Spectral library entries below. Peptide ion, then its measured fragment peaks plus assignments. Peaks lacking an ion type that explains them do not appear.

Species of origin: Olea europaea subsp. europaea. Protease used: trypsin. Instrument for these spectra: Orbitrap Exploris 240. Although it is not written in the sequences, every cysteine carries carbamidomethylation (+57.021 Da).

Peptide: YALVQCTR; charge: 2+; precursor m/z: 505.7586
• 136.076 | 100 "immonium Y"
• 157.133 | 6 "int(AL-CO)"
• 158.092 | 4 "y1-NH3"
• 175.119 | 15 "y1"
• 185.128 | 5 "int(AL)"
• 185.163 | 20 "int(LV-CO)"
• 207.113 | 56 "a2"
• 213.160 | 7 "int(LV)"
• 235.107 | 53 "b2"
• 276.168 | 5 "y2"
• 348.190 | 11 "b3"
• 436.198 | 12 "y3"
• 546.243 | 4 "y4-H2O"
• 547.226 | 5 "y4-NH3"
• 564.256 | 54 "y4"
• 663.324 | 55 "y5"
• 776.409 | 59 "y6"
• 847.440 | 34 "y7"
ID confidence: 0.99

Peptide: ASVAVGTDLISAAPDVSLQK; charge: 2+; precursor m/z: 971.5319
• 240.134 | 44 "b3-H2O"
• 258.145 | 36 "b3"
• 301.189 | 12 "a4"
• 329.182 | 72 "b4"
• 475.286 | 31 "y4"
• 574.358 | 21 "y5"
• 786.436 | 87 "y7"
• 857.472 | 47 "y8"
• 928.513 | 35 "y9"
• 1015.542 | 100 "y10"
• 1128.623 | 31 "y11"
• 1356.738 | 16 "y13"
• 1514.807 | 38 "y15"
ID confidence: 0.99